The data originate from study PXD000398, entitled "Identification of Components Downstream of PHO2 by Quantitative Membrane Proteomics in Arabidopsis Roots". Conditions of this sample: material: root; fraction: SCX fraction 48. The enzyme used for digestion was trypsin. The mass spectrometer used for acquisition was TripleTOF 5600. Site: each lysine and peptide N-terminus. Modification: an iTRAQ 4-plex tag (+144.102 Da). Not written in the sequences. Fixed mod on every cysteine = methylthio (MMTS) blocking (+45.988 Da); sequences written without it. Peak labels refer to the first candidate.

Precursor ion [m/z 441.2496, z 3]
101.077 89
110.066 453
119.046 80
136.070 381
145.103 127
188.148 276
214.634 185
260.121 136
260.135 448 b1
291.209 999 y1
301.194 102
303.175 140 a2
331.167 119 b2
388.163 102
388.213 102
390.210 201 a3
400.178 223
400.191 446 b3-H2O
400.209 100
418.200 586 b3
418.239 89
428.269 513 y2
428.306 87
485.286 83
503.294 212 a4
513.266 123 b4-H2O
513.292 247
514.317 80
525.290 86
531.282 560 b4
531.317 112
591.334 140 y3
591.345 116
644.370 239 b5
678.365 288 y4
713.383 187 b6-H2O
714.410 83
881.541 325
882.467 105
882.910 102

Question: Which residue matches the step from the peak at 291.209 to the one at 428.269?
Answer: Peak-to-peak difference 137.060; matches histidine (H), residue mass 137.059.

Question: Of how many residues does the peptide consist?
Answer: 9 residues.

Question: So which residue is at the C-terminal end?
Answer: Lysine, written K.

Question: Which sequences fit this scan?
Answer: DASLLSYHK
Match confidence: firm

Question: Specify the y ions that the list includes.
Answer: y1, y2, y3 and y4.

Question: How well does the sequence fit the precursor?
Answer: Referenced to the computed m/z of 441.2500, the error is -0.9 ppm.

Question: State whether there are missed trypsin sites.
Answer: No site was missed.